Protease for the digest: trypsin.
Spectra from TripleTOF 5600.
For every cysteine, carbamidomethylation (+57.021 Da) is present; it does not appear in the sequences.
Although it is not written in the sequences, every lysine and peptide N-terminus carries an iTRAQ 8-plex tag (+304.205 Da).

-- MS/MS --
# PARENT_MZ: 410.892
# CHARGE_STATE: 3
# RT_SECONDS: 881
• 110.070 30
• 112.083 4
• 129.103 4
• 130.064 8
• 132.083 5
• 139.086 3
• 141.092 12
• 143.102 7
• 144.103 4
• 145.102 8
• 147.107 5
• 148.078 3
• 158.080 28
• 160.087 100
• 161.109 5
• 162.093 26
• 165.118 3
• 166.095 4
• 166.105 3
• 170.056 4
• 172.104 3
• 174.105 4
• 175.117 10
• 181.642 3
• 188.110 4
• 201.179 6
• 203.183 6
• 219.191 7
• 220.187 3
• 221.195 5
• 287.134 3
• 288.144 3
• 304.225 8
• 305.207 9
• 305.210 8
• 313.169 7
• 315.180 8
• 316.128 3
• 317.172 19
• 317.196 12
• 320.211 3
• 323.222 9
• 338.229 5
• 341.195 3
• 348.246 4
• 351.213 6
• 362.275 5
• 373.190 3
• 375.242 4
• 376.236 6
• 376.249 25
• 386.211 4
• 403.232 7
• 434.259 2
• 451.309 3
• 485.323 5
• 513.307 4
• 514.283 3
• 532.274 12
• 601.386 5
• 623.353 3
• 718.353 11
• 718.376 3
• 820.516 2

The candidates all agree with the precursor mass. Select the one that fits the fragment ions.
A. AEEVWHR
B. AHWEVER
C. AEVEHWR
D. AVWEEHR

B

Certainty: highly likely, 90%
Annotation:
Imm-H	110.07
y1	175.12
y2-NH3	287.13
tag ion	305.21
b3-H2O++	341.20
b1	376.25
y3-NH3	386.21
y3	403.23
b2	513.31
y4	532.27
y5	718.35